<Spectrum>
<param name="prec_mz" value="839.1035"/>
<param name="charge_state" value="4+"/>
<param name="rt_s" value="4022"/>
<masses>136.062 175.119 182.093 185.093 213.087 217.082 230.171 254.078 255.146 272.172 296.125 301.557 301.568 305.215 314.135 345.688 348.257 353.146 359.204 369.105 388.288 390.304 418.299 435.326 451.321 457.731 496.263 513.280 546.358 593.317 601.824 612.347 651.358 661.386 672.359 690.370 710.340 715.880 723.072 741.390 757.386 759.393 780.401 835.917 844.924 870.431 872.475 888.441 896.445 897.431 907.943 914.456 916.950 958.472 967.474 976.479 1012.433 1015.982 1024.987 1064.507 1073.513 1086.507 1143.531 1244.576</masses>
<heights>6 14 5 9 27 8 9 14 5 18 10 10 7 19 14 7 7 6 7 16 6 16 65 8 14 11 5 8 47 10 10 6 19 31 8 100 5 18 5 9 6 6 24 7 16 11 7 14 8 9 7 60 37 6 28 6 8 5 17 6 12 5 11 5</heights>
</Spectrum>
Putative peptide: unidentified
Neutral mass: 3352.385 Da

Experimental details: This one is from Mus musculus. Sample conditions: material: brain. The proteins had been digested by trypsin. Instrument and fragmentation method: Q Exactive HF, HCD.